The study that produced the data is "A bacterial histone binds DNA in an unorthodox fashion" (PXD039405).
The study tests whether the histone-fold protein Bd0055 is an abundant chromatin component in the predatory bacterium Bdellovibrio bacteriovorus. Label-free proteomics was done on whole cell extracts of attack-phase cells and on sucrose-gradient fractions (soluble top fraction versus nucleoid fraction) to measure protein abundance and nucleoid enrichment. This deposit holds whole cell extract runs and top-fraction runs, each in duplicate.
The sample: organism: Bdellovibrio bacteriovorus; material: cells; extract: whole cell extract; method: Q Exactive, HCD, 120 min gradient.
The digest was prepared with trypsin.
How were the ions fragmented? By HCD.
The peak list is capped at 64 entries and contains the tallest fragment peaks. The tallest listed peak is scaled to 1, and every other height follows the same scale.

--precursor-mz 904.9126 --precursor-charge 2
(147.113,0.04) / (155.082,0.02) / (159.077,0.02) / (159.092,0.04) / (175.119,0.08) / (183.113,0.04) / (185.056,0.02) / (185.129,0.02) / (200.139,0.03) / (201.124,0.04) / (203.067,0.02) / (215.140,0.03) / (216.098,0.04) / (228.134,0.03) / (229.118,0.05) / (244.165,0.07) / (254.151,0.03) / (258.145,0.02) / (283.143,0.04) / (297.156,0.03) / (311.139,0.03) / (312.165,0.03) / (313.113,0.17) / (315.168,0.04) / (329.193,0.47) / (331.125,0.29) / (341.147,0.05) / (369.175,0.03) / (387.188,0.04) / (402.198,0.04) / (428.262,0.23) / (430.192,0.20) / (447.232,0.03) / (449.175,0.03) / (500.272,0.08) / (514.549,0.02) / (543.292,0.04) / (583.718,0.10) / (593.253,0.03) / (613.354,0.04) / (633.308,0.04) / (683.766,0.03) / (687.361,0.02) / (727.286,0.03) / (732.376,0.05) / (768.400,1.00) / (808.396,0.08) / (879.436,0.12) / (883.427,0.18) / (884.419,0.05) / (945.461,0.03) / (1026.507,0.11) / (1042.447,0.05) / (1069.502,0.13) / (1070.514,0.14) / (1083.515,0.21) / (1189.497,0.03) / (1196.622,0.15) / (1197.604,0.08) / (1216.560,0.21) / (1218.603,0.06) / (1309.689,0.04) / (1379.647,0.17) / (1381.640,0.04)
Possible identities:
  DSQVYFWDPQDVPGR (99%)
Modified residues: none
Protein: Lipoprotein releasing system transmembrane protein (Bd1774, Q6MM69)
Position in protein: 141-155
Measured neutral mass: 1807.811 Da
Order not fixed by the main ion series: D1-S2, P9-Q10, P13-G14
Assignments:
int PG	155.08
W immonium	159.09
y1	175.12
b2-H2O	185.06
int QV-CO	200.14
b2	203.07
int SQ	216.10
int QV	228.13
int VPG	254.15
int YF-CO	283.14
int SQV-H2O	297.16
int YF	311.14
y3-NH3	312.17
b3-H2O	313.11
int SQV	315.17
y3	329.19
b3	331.13
int DPQ	341.15
int DVPG	369.18
a4	402.20
y4	428.26
b4	430.19
y5	543.29
b5	593.25
y7	768.40
y8	883.43
y9	1069.50
y9 13C	1070.51
y11	1379.65
Probably mixed in: ISAVEIIGFASPTYQGR/2 at m/z 904.99, with b2 201.12, b5 500.27, b6 613.35, y7 808.40, y8 879.44, y9 1026.51, y12 1309.69